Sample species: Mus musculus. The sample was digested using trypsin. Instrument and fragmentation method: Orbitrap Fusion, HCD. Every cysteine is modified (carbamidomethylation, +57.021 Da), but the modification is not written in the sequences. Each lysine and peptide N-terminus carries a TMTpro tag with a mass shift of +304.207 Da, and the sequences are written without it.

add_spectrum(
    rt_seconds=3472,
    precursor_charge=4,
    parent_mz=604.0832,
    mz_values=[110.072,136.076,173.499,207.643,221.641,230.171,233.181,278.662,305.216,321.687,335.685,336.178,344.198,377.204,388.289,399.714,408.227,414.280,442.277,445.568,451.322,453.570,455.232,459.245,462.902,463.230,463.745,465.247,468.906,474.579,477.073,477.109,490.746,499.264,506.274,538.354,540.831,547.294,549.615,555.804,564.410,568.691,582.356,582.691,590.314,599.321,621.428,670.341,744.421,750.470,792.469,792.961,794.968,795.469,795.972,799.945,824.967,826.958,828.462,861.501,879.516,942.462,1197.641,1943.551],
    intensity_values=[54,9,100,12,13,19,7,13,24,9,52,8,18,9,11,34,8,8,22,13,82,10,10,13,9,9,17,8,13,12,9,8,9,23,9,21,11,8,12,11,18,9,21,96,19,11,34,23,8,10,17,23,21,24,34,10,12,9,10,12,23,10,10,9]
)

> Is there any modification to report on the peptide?
No reportable modification.

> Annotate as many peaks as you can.
110.07 imm. H, 221.64 b1^2, 278.66 b2^2, 305.22 cleaved tag, 335.69 b3^2, 399.71 b4^2, 414.28 a1, 442.28 b1, 445.57 b9^3, 451.32 y1, 455.23 b5-17^2, 463.75 b5^2, 474.58 b10^3, 490.75 b6-17^2, 499.26 b6^2, 547.29 b7-17^2, 555.80 b7^2, 564.41 y2, 590.31 b8-18^2, 599.32 b8^2, 621.43 y3, 744.42 y11^2, 750.47 y4, 799.95 y12-17^2, 861.50 y5-18, 879.52 y5, 1197.64 b8

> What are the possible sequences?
{"HNNQQALSHSIEEGLK": "99%"}